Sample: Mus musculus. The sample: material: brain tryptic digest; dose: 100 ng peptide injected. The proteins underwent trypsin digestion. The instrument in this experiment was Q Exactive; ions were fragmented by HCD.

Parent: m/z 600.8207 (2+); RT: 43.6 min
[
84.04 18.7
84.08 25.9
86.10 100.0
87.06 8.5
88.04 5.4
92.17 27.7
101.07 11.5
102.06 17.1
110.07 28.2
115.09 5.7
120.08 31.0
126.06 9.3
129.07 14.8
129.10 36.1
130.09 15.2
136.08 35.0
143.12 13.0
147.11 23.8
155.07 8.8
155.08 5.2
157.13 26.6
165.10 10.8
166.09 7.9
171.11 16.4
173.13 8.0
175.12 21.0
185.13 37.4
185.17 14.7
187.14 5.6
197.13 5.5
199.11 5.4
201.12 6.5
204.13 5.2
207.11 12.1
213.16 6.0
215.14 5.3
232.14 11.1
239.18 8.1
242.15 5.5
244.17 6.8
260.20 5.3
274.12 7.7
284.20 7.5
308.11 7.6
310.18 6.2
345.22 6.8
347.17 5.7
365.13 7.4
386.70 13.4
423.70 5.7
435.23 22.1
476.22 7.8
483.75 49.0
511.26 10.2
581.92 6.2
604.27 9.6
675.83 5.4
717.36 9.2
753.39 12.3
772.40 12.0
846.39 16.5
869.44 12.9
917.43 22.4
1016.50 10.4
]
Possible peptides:
1. LAVAELQEN(deam)GR 98%
PTMs: deamidation on N9
Elemental formula: C50H85N15O19
Mass error: +10.2 ppm
Share of listed intensity explained: 36%
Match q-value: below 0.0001
Taxon: Mus musculus
Precursor neutral mass: 1199.627 Da
Residues the ladder does not order: L1-A2
Interpreted peaks: 84.04 is imm(E-H2O); 86.10 is imm(L/I); 101.07 is imm(Q); 102.06 is imm(E); 157.13 is a2; 175.12 is y1; 185.13 is b2; 232.14 is y2; 242.15 is int(AVA); 284.20 is b3; 347.17 is y3; 423.70 is y7^2+; 476.22 is y4; 604.27 is y5; 717.36 is y6; 846.39 is y7; 917.43 is y8; 1016.50 is y9